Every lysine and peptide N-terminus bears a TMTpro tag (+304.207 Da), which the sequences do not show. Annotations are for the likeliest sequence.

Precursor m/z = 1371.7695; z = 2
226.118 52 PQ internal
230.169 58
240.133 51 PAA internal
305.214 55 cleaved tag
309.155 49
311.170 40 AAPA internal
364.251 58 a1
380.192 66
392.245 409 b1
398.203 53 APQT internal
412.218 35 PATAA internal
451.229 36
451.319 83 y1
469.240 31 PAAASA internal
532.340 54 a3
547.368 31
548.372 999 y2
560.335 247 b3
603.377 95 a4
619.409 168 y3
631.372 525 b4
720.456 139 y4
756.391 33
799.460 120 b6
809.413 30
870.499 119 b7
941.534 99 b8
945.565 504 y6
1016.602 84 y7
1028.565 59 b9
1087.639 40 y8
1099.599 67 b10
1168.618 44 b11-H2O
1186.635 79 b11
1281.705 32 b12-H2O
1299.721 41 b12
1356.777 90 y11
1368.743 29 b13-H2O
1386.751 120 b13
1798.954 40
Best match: SPAAPAAASASLSPATAAPQTAPK (0.99)
PTMs: only the fixed ones; Formula: C108[13C]14H202N28[15N]4O38; Theoretical neutral mass: 2741.5209 Da; Backbone bonds with an ion: 18 of 23; Protein: Nascent polypeptide-associated complex subunit alpha, muscle-specific form (Naca, P70670); Position in protein: 1647-1670; Species: Mus musculus; Observed mass: 2741.524 Da; Stretches of unproven order: P2-A3, P5-A6, P14-T16, P19-Q20

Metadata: Organism(s): Mus musculus. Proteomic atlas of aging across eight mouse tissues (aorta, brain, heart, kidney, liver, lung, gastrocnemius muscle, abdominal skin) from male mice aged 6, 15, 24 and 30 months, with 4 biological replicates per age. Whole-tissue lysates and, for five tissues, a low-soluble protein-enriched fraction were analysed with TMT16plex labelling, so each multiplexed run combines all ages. Conditions of this sample: strain: C57BL/6J; genotype: wild type; mixed in run: ages 6, 15, 24 and 30 months. enzyme=trypsin. The peptides were measured on Orbitrap Fusion Lumos.